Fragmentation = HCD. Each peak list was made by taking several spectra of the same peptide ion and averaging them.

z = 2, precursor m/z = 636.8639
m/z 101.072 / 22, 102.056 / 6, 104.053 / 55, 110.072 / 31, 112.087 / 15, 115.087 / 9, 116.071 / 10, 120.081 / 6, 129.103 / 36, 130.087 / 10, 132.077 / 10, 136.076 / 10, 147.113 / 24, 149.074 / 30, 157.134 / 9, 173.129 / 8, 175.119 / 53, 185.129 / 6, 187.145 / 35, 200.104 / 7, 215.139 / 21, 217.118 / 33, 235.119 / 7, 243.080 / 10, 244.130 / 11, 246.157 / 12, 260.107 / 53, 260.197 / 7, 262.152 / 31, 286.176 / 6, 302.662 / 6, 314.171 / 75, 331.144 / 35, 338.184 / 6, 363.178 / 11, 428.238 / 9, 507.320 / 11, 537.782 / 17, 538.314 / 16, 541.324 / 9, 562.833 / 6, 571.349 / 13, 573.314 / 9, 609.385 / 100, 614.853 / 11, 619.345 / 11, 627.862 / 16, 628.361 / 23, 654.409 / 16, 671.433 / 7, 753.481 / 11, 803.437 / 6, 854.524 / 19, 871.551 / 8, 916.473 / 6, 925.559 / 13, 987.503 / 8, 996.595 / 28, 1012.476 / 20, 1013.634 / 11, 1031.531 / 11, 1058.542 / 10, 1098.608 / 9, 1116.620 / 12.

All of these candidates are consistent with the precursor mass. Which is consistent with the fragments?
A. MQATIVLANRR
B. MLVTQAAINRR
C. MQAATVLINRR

Pick C, MQAATVLINRR. Matching the b and y ions to the spectrum gives 7 for A, 4 for B and 9 for C.

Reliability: almost certain
Peak annotations:
- 104.053: immonium M
- 175.119: y1
- 260.107: b2
- 331.144: b3
- 996.595: y9-NH3
- 628.361: precursor-NH3++
- 101.072: immonium Q
- 854.524: y7-NH3
- 627.862: precursor-H2O++
- 654.409: y5-NH3
- 112.087: immonium R-NH3
- 925.559: y8-NH3
- 571.349: y10++
- 1013.634: y9
- 244.130: internal AAT
- 507.320: y9++
- 753.481: y6-NH3
- 243.080: b2-NH3
- 541.324: y4-NH3
- 1098.608: b10
- 428.238: y3-NH3
- 871.551: y7
- 671.433: y5
- 562.833: y10-NH3++